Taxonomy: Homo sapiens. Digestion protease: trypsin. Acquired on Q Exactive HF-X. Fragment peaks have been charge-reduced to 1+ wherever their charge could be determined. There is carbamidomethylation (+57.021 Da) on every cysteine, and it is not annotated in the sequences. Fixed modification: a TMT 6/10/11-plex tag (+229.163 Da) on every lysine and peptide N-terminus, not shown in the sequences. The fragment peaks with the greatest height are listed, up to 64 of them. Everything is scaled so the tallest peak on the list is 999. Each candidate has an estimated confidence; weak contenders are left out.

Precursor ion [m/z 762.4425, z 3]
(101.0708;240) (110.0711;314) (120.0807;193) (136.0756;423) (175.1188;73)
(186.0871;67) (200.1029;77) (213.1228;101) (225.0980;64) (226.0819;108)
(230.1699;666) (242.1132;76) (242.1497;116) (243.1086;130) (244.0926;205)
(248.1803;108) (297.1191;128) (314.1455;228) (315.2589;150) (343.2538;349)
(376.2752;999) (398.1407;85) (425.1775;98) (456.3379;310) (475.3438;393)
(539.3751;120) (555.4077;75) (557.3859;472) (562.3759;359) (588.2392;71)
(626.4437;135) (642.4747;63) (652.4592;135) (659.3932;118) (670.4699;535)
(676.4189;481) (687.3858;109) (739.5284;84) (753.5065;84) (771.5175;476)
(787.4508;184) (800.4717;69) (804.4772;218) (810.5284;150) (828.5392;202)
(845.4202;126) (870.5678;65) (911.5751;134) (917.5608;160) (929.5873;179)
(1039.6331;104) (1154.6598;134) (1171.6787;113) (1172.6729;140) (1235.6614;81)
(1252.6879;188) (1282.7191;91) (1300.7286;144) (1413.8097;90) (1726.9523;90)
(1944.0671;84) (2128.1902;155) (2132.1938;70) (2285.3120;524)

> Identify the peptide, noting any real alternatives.
LIVALMYPPYRYEAK - 0.99

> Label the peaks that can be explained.
376.2752,y(1)
1252.6879,y(8)
343.2538,b(1)
456.3379,b(2)
555.4077,b(3)
626.4437,b(4)
739.5284,b(5)
870.5678,b(6)
1235.6614,y(8)-NH3
315.2589,a(1)
2285.3120,parent
136.0756,imm. Y
230.1699,tag ion

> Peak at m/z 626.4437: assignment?
m/z 626.4437 represents b(4), namely the first 4 residues (LIVA), charge 1+.

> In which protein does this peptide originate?
Annexin A8 (ANXA8, P13928), residues 86 to 100 (not unique: other genes encoding it, 1).

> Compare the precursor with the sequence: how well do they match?
Error in ppm: -0.1 (calculated m/z 762.4426).

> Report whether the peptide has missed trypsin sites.
1: after R11.